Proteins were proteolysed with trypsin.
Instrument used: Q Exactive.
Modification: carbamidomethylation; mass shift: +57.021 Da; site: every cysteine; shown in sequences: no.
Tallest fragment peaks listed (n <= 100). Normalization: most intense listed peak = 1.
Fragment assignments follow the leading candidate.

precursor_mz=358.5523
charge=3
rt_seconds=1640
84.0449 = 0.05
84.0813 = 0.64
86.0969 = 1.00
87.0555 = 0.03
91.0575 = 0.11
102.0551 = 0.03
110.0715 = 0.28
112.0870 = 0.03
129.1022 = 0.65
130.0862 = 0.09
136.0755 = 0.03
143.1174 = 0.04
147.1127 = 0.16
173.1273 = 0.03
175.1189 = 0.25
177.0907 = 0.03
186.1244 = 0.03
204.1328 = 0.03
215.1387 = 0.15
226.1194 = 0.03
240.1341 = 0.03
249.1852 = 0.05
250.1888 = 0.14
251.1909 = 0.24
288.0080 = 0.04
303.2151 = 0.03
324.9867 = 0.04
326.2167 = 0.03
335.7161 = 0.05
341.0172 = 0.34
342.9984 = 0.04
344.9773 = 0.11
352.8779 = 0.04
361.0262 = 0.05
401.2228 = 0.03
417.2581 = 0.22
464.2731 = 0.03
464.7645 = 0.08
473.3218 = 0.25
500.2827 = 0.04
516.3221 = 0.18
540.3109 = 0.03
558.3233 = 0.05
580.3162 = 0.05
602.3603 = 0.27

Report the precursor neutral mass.
1072.635 Da, the result of (m/z minus 1.00728) times 3.

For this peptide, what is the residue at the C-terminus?
Arginine, i.e. R.

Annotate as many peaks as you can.
- Q-NH3 immonium, 84.04
- K-NH3 immonium, 84.08
- L/I immonium, 86.10
- N immonium, 87.06
- R-NH3 immonium, 112.09
- y1, 175.12
- b2-NH3, 240.13
- y2, 303.22
- prec-NH3^3, 352.88
- y3, 417.26
- y8-H2O^2, 464.27
- y8-NH3^2, 464.76
- y4, 516.32
- b5-H2O, 540.31
- b5, 558.32

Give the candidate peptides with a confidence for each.
1. KQTSIVNKR: 95%